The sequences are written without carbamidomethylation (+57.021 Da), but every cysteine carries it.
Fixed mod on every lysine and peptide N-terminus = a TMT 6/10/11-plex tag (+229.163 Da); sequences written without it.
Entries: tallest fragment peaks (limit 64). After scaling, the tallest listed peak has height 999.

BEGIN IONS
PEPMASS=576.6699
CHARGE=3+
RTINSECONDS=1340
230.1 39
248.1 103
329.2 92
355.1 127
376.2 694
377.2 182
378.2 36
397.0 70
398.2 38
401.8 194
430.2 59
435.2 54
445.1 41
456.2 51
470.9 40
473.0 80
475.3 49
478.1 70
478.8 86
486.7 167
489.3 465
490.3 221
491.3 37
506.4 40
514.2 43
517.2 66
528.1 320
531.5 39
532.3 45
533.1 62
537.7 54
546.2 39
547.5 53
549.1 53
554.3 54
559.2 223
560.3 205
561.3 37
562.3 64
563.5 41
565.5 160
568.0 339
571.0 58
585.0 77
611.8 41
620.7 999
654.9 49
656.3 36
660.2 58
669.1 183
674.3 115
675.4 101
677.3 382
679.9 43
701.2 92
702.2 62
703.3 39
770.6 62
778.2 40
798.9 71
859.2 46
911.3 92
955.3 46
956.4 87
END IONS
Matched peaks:
m/z 329.2: b1
m/z 376.2: y1
m/z 377.2: y1 M+1
m/z 489.3: y2
m/z 528.1: b8^2+
m/z 560.3: y3
m/z 561.3: y3 M+1
m/z 620.7: b10^2+
m/z 674.3: y4
m/z 677.3: b11^2+
Top hit: VPGDIDEVNALK [0.99]
Mods: only the fixed ones
Precursor error: +0.4 ppm
Protein: Rho GTPase-activating protein 39 (ARHGAP39, Q9C0H5)
Protein positions: 933-944
Protein's organism: Homo sapiens
Precursor neutral mass: 1726.988 Da
Order not shown by the fragments: P2-V8

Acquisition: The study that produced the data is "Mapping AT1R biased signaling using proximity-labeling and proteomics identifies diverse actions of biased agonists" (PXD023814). The sample originates from Homo sapiens. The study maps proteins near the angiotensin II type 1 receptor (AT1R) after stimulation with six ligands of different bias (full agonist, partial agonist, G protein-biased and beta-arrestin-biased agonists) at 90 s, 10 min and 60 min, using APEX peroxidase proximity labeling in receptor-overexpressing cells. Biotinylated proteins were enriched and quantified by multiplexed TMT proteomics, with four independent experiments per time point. Digest: trypsin. The experiment used CID for fragmentation. Expect fragment mass errors of up to 0.5 m/z.